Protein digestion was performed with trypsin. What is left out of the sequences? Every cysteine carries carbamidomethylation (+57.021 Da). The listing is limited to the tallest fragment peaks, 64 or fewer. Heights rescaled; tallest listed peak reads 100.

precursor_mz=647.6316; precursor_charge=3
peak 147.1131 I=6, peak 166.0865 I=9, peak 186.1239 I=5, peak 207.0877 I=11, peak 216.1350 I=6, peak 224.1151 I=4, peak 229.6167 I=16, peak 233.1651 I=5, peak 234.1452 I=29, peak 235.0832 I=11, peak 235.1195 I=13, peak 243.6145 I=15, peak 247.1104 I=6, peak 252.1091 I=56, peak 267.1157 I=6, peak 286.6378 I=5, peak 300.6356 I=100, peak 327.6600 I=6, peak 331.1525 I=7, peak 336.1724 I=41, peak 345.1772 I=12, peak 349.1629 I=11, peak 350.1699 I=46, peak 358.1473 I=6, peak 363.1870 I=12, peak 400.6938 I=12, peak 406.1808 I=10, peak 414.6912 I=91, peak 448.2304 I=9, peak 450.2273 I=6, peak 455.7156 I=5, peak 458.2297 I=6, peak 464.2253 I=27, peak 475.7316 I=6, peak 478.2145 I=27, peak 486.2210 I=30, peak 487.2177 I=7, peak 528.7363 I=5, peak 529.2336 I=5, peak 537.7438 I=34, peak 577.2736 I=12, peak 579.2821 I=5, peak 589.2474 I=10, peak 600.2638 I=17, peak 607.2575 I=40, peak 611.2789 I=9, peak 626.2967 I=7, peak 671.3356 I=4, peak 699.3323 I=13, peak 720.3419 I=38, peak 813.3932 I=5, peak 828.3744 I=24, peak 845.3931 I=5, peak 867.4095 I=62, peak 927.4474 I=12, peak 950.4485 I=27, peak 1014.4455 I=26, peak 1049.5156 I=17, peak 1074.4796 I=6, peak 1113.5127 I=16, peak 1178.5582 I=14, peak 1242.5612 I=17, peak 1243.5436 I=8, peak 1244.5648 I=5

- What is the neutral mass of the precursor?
  1939.873 Da, which is the difference m/z − 1.00728 multiplied by 3.

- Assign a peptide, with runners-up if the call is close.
  1. HNPHNVEVM(ox)FLEDESK (confidence 99%)

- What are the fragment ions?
  147.11: y1 | 216.14: y2-H2O | 224.12: a2 | 234.15: y2 | 235.08: b2-NH3 | 235.12: internal PH | 243.61: b4++ | 247.11: internal VM(ox) | 252.11: b2 | 300.64: b5++ | 331.15: b3-H2O | 345.18: y3-H2O | 349.16: b3 | 350.17: b6++ | 363.19: y3 | 406.18: b7-NH3++ | 414.69: b7++ | 448.23: internal PHNV | 455.72: b8-NH3++ | 458.23: a4 | 464.23: b8++ | 478.21: y4 | 486.22: b4 | 528.74: b9-H2O++ | 529.23: b9-NH3++ | 537.74: b9++ | 577.27: internal PHNVE | 589.25: y5-H2O | 600.26: b5 | 607.26: y5 | 611.28: b10++ | 626.30: parent-CH4SO+++ | 671.34: a6 | 699.33: b6 | 720.34: y6 | 813.39: y14-CH4SO++ | 828.37: b7 | 845.39: y14++ | 867.41: y7 | 927.45: b8 | 950.45: y8-CH4SO | 1014.45: y8 | 1049.52: y9-CH4SO | 1074.48: b9 | 1113.51: y9 | 1178.56: y10-CH4SO | 1242.56: y10

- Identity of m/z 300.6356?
  m/z 300.6356 is identified as b5++, representing the first 5 residues (HNPHN), charge 2+.